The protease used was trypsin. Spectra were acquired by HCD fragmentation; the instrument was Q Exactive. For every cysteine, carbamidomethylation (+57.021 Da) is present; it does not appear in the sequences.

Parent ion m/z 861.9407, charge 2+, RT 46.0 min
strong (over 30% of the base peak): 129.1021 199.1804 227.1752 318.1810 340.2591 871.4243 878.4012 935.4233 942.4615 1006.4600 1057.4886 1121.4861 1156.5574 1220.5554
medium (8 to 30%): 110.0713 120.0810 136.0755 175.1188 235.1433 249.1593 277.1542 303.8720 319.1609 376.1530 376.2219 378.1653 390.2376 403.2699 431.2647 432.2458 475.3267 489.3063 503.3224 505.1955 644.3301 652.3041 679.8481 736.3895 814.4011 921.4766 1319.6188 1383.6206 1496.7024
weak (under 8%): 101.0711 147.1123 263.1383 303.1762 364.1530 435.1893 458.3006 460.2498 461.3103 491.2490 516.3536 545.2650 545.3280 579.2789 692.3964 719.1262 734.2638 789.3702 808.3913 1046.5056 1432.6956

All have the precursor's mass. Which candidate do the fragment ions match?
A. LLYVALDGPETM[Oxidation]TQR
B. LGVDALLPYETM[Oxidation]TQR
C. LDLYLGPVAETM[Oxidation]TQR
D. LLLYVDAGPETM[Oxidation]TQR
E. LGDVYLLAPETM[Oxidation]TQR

Answer: D

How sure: 99%
Peak assignments: Q immonium = 101.0711, Y immonium = 136.0755, y(1) = 175.1188, a(2) = 199.1804, b(2) = 227.1752, int YV-CO = 235.1433, int LY-CO = 249.1593, int YV = 263.1383, int LY = 277.1542, y(2) = 303.1762, b(3) = 340.2591, int LYV = 376.2219, int YVD = 378.1653, int LLY = 390.2376, a(4) = 475.3267, int LLYV = 489.3063, int LYVD = 491.2490, b(4) = 503.3224, y(5) = 652.3041, y(7)-CH4SO = 814.4011, y(8)-CH4SO = 871.4243, y(7) = 878.4012, y(8) = 935.4233, y(9)-CH4SO = 942.4615, y(9) = 1006.4600, y(10)-CH4SO = 1057.4886, y(10) = 1121.4861, y(11)-CH4SO = 1156.5574, y(11) = 1220.5554, y(12)-CH4SO = 1319.6188, y(12) = 1383.6206, y(13)-CH4SO = 1432.6956, y(13) = 1496.7024